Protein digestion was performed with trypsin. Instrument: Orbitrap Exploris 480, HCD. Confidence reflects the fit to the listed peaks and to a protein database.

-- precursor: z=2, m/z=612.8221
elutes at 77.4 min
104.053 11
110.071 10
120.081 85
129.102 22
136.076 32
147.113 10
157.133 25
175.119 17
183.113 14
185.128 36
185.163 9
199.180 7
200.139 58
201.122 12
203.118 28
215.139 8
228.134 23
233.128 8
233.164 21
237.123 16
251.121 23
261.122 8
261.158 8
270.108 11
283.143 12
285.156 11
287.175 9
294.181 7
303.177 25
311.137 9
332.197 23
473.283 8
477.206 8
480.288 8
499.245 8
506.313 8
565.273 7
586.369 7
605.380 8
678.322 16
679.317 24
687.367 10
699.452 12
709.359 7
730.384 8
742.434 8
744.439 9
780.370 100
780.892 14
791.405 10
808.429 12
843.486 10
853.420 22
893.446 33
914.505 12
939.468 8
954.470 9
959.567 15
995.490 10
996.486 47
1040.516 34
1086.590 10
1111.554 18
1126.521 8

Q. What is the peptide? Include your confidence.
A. IAFITNFDQR 0.95

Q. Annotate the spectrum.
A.
- 780.370: y6
- 120.081: F immonium
- 185.128: b2
- 1040.516: y8
- 893.446: y7
- 157.133: a2
- 303.177: y2
- 679.317: y5
- 332.197: b3
- 1111.554: y9
- 175.119: y1
- 565.273: y4

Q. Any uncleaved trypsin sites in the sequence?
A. No, none.

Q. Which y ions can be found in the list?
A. y1, y2, y4, y5, y6, y7, y8 and y9.

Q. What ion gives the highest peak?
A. You are looking at y6 at m/z 780.370, which corresponds to the last 6 residues (TNFDQR), charge 1+.